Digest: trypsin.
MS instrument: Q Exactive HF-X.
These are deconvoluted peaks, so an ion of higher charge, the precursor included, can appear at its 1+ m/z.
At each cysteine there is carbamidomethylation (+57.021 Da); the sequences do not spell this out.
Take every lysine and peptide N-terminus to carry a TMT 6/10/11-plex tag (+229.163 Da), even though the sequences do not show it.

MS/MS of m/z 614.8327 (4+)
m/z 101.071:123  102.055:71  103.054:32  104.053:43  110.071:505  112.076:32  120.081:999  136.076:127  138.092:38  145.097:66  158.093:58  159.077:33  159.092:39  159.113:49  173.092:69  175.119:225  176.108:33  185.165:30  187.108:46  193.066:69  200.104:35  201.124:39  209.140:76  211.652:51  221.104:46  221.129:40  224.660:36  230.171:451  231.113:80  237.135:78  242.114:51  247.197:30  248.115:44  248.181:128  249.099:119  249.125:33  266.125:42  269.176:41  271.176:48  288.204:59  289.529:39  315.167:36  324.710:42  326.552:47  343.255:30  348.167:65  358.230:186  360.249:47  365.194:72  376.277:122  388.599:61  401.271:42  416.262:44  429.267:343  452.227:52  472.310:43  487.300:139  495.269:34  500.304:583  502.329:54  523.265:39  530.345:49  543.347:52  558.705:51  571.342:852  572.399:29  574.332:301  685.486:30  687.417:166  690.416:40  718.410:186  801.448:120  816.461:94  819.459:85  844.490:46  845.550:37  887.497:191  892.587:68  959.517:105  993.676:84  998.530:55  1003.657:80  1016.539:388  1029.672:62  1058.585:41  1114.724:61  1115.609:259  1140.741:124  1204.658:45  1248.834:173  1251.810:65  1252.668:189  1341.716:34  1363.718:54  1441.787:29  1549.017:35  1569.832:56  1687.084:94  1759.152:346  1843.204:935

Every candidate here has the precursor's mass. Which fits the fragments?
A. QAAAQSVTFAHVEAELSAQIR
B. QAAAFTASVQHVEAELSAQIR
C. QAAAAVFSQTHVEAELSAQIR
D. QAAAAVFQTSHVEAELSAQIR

Answer B: QAAAFTASVQHVEAELSAQIR. How many b and y ions does each candidate match? 18 for A, 20 for B, 18 for C and 18 for D.

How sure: almost certain, 99%
Peak assignments: 175.119 y1; 288.204 y2; 416.262 y3; 487.300 y4; 574.332 y5; 687.417 y6; 816.461 y7; 887.497 y8; 1016.539 y9; 1115.609 y10; 1252.668 y11; 358.230 b1; 429.267 b2; 500.304 b3; 571.342 b4; 718.410 b5; 819.459 b6; 1204.658 b10; 1341.716 b11; 1569.832 b13; 158.093 y1-NH3; 271.176 y2-NH3; 998.530 y9-H2O; 801.448 b6-H2O; 959.517 b8-H2O; 1058.585 b9-H2O; 401.271 a2; 472.310 a3; 543.347 a4; 690.416 a5; 145.097 TA-CO internal; 159.077 AS internal; 159.113 SV-CO internal; 173.092 TA internal; 187.108 SV internal; 200.104 AQ internal; 201.124 LS internal; 209.140 HV-CO internal; 221.129 FT-CO internal; 231.113 FT-H2O internal; 237.135 HV internal; 249.125 FT internal; 266.125 QH internal; 315.167 SVQ internal; 365.194 VQH internal; 452.227 SVQH internal; 101.071 imm(Q); 102.055 imm(E); 110.071 imm(H); 120.081 imm(F); 230.171 whole tag